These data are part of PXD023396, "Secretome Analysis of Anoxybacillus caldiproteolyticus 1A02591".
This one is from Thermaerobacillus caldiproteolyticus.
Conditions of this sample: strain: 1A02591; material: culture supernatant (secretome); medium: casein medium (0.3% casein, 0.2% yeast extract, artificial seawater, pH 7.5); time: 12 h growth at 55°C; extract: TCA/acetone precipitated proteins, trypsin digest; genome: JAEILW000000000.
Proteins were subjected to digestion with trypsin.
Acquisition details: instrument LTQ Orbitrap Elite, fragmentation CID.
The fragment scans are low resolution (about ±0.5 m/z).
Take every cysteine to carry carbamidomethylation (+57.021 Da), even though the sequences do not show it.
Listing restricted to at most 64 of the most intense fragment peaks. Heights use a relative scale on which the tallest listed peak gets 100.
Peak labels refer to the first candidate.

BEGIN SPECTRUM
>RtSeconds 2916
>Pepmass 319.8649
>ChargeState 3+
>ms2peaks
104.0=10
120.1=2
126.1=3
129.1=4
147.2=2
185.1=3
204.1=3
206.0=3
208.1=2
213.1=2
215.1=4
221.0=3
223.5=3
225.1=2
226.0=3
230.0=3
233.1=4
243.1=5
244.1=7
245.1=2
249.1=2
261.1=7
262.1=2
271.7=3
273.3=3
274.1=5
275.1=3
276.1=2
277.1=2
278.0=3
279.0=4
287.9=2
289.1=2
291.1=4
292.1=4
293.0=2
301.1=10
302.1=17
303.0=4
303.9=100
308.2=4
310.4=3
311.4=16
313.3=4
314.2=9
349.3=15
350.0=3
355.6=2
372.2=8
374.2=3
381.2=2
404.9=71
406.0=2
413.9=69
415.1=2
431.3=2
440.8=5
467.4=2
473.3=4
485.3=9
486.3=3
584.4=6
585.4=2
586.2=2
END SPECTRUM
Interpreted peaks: 104.0 is immonium M | 244.1 is y2 | 261.1 is b2 | 314.2 is p-H2O 3+ | 349.3 is y6 2+ | 372.2 is y3 | 374.2 is b3 | 404.9 is y7-H2O 2+ | 413.9 is y7 2+ | 473.3 is b4 | 485.3 is y4 | 486.3 is y4 isotope | 584.4 is y5 | 585.4 is y5 isotope
Putative peptide: MEIVIKPK [confident, 99%]
Modifications: none; Molecular formula: C44H80N10O11S; Monoisotopic mass: 956.5729 Da; Protein match: Uncharacterized protein YneR (HNR31_002260, A0A7V9Z7G1); Position in protein: 1-8; Protein's organism: Thermaerobacillus caldiproteolyticus; Neutral mass: 956.573 Da